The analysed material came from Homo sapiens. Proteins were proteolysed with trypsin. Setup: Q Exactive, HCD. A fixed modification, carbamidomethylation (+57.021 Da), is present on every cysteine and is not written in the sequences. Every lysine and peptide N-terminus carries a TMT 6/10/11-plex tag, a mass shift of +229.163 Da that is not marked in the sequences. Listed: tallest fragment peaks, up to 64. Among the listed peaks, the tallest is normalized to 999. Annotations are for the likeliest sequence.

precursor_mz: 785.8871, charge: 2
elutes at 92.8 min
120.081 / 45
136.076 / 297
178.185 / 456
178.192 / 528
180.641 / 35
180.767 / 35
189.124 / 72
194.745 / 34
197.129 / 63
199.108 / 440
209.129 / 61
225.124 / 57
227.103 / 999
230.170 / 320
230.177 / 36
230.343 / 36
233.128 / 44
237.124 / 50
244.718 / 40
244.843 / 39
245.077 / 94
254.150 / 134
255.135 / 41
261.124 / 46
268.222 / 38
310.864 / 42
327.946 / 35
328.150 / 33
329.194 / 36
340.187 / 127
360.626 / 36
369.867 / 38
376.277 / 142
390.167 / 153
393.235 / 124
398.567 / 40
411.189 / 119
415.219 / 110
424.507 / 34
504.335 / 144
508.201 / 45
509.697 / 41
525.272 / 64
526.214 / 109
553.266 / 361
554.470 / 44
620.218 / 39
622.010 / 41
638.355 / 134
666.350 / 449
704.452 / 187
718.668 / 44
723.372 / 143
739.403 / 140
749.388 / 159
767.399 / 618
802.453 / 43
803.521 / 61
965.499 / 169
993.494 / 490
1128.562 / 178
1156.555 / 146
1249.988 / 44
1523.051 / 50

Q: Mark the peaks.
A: 189.124 = y2 | 415.219 = y4 | 393.235 = b1 | 553.266 = b2 | 666.350 = b3 | 767.399 = b4 | 993.494 = b6 | 1156.555 = b7 | 749.388 = b4-18 | 525.272 = a2 | 638.355 = a3 | 739.403 = a4 | 965.499 = a6 | 1128.562 = a7 | 328.150 = int. TPE | 340.187 = int. PEL | 390.167 = int. PEY | 136.076 = Imm-Y | 230.170 = tag ion

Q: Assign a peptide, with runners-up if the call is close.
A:
1. YCLTPEYPELG [firm]

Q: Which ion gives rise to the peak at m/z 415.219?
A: m/z 415.219 is labelled y4, which refers to the last 4 residues (PELG), charge 1+.

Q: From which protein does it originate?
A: Calponin-1 (CNN1, P51911), residues 272 to 282.

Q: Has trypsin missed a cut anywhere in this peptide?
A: No, none.

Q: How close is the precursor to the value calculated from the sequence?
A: Calculated m/z 785.8867 implies an error of +0.5 ppm.